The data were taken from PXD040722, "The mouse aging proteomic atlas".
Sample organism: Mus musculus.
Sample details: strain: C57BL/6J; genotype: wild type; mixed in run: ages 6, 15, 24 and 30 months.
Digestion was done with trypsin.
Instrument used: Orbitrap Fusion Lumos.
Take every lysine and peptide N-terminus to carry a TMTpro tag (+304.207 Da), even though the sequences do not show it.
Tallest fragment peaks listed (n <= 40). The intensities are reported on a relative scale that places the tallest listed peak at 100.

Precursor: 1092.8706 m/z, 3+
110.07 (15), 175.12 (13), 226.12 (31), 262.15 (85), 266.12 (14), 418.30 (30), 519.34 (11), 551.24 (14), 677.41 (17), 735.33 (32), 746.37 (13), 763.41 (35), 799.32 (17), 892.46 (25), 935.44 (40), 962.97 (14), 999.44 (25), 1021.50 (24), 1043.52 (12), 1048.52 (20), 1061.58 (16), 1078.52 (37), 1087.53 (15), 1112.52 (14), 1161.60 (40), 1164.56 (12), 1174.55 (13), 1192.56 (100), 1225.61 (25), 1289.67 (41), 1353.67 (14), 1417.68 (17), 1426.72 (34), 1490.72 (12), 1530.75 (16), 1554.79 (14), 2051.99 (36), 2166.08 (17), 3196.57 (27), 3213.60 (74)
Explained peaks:
  110.07 immonium H
  175.12 y1+
  226.12 internal-PQ
  262.15 y2+
  266.12 internal-QH
  418.30 b1+
  519.34 b2+
  551.24 y5+
  735.33 y7-CH4SO+
  763.41 b4+
  799.32 y7+
  892.46 b5+
  935.44 y9-CH4SO+
  999.44 y9+
  1021.50 b6+
  1048.52 y10-CH4SO+
  1078.52 b7+
  1112.52 y10+
  1161.60 y11-CH4SO+
  1174.55 b8-H2O+
  1192.56 b8+
  1225.61 y11+
  1289.67 y12-CH4SO+
  1353.67 y12+
  1417.68 b10+
  1426.72 y13-CH4SO+
  1490.72 y13+
  1530.75 b11+
  1554.79 y14-CH4SO+
  2051.99 b15+
Suggested sequence: LTEDEEGNPQLQQHQLITVTM[+15.9949]SSDSR
Chance of being right: 99%
Modified residues: oxidation on M21
Formula: C129[13C]7H223N37[15N]2O52S
Theoretical neutral mass: 3275.5901 Da
Precursor mass error: -0.0 ppm